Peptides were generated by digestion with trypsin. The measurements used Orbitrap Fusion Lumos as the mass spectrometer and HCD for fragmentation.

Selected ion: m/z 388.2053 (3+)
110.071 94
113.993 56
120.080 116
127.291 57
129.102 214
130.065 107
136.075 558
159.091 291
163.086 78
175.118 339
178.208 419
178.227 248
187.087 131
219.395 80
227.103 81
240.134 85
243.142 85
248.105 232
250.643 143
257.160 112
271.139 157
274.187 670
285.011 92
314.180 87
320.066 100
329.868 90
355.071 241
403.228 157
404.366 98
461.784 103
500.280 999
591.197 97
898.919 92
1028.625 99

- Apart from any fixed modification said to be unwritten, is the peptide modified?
  Yes. To be listed: a diglycine remnant of ubiquitin on K2.

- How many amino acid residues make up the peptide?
  8 residues long.

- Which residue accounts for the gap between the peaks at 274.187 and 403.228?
  The difference is 129.041, which corresponds to glutamate (E), residue mass 129.043.

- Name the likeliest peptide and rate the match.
  AK[GG]WYPEVR
How sure: very high, 99%

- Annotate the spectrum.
  136.08 → Y immonium
159.09 → W immonium
175.12 → y1
227.10 → int. PE
250.64 → y4 2+
257.16 → y2-NH3
274.19 → y2
314.18 → b2
403.23 → y3
500.28 → y4

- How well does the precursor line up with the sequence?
  Calculated m/z 388.2050 implies an error of +0.8 ppm.

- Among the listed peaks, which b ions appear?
  b2.

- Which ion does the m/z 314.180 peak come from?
  m/z 314.180 is assigned as b2, that is, the first 2 residues (AK), charge 1+.

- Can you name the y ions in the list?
  y1, y2, y3 and y4.